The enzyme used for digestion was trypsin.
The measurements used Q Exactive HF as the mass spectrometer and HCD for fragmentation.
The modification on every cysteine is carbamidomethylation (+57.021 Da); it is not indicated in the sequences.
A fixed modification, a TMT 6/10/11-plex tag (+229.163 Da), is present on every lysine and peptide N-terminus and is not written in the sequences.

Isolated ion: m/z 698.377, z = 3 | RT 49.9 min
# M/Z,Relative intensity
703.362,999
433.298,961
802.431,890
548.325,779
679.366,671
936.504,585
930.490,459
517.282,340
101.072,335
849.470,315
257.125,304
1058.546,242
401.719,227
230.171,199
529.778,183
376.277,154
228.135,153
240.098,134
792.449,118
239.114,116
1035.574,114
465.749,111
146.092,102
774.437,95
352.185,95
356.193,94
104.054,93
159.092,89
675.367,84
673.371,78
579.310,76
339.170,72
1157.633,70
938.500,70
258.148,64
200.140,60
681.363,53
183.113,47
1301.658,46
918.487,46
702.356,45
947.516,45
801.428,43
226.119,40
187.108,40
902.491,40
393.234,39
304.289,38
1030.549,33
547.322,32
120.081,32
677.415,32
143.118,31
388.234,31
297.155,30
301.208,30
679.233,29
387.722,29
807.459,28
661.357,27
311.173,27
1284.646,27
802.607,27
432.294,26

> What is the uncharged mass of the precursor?
2092.109 Da; that is (m/z − 1.00728) times 3.

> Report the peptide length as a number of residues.
It has 15 residues.

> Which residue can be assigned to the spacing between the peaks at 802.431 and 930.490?
The separation is 128.059, consistent with glutamine (Q) at residue mass 128.059.

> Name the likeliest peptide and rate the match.
ASEWVQQVSGLMDGK
ID confidence: 99%

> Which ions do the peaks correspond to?
ion	m/z
imm. Q	101.072
imm. M	104.054
imm. W	159.092
VS internal	187.108
VQ-CO internal	200.140
VQ internal	228.135
intact tag	230.171
QQ internal	257.125
b1	301.208
VQQ internal	356.193
y1	376.277
y5-H2O++	387.722
y2	433.298
b3	517.282
y3	548.325
y4-H2O	661.357
a4	675.367
y4	679.366
b4	703.362
y5-H2O	774.437
y5	792.449
b5	802.431
y6	849.470
a6	902.491
y7-H2O	918.487
b6	930.490
y7	936.504
a7	1030.549
y8	1035.574
b7	1058.546
b10-NH3	1284.646

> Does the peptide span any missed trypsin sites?
No site was missed.